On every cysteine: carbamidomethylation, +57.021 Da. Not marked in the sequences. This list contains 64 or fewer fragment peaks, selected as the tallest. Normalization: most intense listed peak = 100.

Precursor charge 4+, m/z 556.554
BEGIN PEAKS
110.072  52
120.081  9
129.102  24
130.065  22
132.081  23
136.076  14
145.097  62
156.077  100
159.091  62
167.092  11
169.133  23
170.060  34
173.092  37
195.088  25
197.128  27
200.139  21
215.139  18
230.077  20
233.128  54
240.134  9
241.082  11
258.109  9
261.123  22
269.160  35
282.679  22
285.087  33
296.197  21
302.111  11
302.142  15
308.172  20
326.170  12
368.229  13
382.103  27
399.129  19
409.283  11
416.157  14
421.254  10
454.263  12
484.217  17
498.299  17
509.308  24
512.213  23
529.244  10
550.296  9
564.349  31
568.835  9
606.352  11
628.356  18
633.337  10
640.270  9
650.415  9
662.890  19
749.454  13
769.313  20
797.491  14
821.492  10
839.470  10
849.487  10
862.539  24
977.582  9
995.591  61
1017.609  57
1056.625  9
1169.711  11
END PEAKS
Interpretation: WDNIQELLGHPVEKPVVLH
Assignment confidence: very strong, 99%
Mods: none
Elemental formula: C103H159N27O28
Theoretical neutral mass: 2222.1848 Da
Intensity explained: 45%
Bonds covered: 11 of 18
Species: Homo sapiens
Measured neutral mass: 2222.187 Da
Fragment annotation:
BEGIN PEAKS
110.072  52 (H immonium)
120.081  9 (?)
129.102  24 (?)
130.065  22 (?)
132.081  23 (?)
136.076  14 (?)
145.097  62 (?)
156.077  100 (y1)
159.091  62 (W immonium)
167.092  11 (?)
169.133  23 (?)
170.060  34 (?)
173.092  37 (?)
195.088  25 (?)
197.128  27 (?)
200.139  21 (?)
215.139  18 (?)
230.077  20 (?)
233.128  54 (?)
240.134  9 (?)
241.082  11 (?)
258.109  9 (?)
261.123  22 (?)
269.160  35 (y2)
282.679  22 (y5++)
285.087  33 (?)
296.197  21 (int PVV)
302.111  11 (b2)
302.142  15 (?)
308.172  20 (int LGH)
326.170  12 (int PVE)
368.229  13 (y3)
382.103  27 (?)
399.129  19 (b3-NH3)
409.283  11 (int PVVL)
416.157  14 (b3)
421.254  10 (int LLGH)
454.263  12 (int PVEK)
484.217  17 (?)
498.299  17 (?)
509.308  24 (y9++)
512.213  23 (b4-NH3)
529.244  10 (b4)
550.296  9 (?)
564.349  31 (y5)
568.835  9 (y10-H2O++)
606.352  11 (y11++)
628.356  18 (?)
633.337  10 (?)
640.270  9 (b5-NH3)
650.415  9 (?)
662.890  19 (y12++)
749.454  13 (?)
769.313  20 (b6-NH3)
797.491  14 (?)
821.492  10 (y7)
839.470  10 (y15-NH3++)
849.487  10 (?)
862.539  24 (?)
977.582  9 (?)
995.591  61 (?)
1017.609  57 (y9)
1056.625  9 (?)
1169.711  11 (?)
END PEAKS

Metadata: Material from Homo sapiens was analysed. Fragmentation mode: HCD.